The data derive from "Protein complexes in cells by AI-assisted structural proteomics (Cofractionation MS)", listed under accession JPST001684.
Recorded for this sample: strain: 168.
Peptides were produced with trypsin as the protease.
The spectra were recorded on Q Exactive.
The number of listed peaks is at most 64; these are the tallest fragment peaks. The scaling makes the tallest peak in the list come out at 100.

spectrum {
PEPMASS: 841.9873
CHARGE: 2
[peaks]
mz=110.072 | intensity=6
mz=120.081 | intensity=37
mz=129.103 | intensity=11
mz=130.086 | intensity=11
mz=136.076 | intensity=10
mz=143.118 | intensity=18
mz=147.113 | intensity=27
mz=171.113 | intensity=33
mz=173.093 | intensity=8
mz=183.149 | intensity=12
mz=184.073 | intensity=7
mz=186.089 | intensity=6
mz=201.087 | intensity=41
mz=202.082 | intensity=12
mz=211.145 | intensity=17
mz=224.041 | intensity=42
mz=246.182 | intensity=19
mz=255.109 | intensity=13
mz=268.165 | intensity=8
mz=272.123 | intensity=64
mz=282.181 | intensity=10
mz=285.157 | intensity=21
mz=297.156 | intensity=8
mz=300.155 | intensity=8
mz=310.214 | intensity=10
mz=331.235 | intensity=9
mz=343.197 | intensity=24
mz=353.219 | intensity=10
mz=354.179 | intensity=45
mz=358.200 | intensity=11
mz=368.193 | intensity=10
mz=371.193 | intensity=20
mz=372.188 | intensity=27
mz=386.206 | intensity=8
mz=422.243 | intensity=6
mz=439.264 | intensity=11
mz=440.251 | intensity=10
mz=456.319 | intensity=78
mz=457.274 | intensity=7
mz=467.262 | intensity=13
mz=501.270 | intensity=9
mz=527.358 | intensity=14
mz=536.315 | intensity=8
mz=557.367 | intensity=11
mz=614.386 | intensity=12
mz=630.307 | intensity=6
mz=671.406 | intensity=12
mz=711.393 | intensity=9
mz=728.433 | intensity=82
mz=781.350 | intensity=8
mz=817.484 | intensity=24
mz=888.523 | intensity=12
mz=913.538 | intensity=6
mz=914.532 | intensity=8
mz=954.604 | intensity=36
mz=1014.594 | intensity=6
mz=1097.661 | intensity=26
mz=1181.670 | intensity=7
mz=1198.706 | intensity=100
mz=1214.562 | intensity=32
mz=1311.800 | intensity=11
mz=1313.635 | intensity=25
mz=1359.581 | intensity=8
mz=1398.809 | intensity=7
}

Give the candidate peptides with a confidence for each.
- VANSITE[+14.0157]LIGNTPIVK (prob. 90%)

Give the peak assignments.
y1-H2O+	129.103
y1-NH3+	130.086
a2+	143.118
y1+	147.113
b2+	171.113
internal PI-CO	183.149
internal NS-H2O	184.073
internal AN	186.089
internal NS	202.082
internal PI	211.145
y2+	246.182
b3+	285.157
internal PIV	310.214
b4-H2O+	354.179
internal ITE[+14.0157]	358.200
b4+	372.188
internal ANSI	386.206
y4+	456.319
b5-H2O+	467.262
y5+	557.367
y6+	671.406
y7+	728.433
y9+	954.604
y10+	1097.661
y11-NH3+	1181.670
y11+	1198.706
y12+	1311.800

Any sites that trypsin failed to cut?
The peptide contains none.

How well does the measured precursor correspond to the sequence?
theoretical_mz=841.9880; error=-0.8 ppm.

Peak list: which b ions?
b2, b3 and b4.

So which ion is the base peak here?
For m/z 1198.706, the assignment is y11+: the last 11 residues (TELIGNTPIVK), charge 1+.